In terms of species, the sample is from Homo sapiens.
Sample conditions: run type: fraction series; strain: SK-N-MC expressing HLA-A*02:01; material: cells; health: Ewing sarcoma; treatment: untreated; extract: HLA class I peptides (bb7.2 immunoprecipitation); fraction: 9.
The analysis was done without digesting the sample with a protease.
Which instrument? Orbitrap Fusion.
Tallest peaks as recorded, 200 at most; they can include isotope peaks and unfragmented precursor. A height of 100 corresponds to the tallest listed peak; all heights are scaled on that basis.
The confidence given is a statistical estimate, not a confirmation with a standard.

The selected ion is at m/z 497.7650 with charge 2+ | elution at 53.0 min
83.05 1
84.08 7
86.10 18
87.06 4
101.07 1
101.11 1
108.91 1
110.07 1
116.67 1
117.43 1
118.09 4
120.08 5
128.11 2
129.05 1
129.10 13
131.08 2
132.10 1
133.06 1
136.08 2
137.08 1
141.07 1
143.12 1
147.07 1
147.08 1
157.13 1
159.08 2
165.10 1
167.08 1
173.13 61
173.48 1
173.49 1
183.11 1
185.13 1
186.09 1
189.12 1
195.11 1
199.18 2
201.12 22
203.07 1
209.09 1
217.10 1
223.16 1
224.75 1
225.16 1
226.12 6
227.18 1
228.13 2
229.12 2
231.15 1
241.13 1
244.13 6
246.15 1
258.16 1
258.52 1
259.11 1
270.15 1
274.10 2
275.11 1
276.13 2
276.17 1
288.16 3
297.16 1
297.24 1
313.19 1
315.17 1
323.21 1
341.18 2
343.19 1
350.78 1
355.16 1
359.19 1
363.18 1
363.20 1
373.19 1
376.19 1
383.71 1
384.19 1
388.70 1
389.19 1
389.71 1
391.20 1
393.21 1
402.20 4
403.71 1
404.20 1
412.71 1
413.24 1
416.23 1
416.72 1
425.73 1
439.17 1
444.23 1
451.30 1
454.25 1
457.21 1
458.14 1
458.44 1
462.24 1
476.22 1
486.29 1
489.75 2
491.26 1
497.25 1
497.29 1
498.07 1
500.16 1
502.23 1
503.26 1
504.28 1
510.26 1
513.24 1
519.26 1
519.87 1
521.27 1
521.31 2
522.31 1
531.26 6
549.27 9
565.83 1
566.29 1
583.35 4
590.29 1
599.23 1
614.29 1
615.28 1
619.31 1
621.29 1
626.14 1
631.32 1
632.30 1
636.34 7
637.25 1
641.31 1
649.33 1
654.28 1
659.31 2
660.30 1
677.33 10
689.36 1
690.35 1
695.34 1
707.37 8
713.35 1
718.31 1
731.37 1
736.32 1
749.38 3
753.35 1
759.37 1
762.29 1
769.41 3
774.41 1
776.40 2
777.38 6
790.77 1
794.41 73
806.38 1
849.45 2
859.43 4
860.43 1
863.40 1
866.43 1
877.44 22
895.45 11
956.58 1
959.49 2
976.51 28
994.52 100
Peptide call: SLSADKFQV
Confidence: very strong, 99%
Modifications: none
Elemental formula: C44H71N11O15
Theoretical neutral mass: 993.5131 Da
Share of listed intensity explained: 71%
Residues whose order the peaks leave open: none
Marked peaks: 84.08 -> immonium K-NH3, 86.10 -> immonium L/I, 101.07 -> immonium Q, 101.11 -> immonium K, 118.09 -> y1, 120.08 -> immonium F, 131.08 -> internal-SA-CO, 141.07 -> internal-SA-H2O, 159.08 -> internal-SA, 173.13 -> a2, 183.11 -> b2-H2O, 201.12 -> b2, 228.13 -> y2-H2O, 229.12 -> y2-NH3, 244.13 -> internal-DK, 246.15 -> y2, 270.15 -> b3-H2O, 274.10 -> internal-SAD, 275.11 -> internal-SAD isotope, 276.13 -> internal-FQ, 276.17 -> internal-KF, 288.16 -> b3, 315.17 -> internal-ADK, 341.18 -> b4-H2O, 359.19 -> b4, 376.19 -> y3-NH3, 388.70 -> y7-H2O(2+), 389.19 -> y7-NH3(2+), 391.20 -> internal-DKF, 393.21 -> y3, 402.20 -> internal-SADK, 454.25 -> y8(2+), 462.24 -> internal-ADKF, 504.28 -> y4-NH3, 519.26 -> internal-DKFQ, 521.31 -> y4, 522.31 -> y4 isotope, 619.31 -> y5-NH3, 636.34 -> y5, 689.36 -> y6-H2O, 690.35 -> y6-NH3, 707.37 -> y6, 731.37 -> b7-H2O, 749.38 -> b7, 776.40 -> y7-H2O, 777.38 -> y7-NH3, 794.41 -> y7, 849.45 -> a8, 859.43 -> b8-H2O, 877.44 -> b8, 994.52 -> p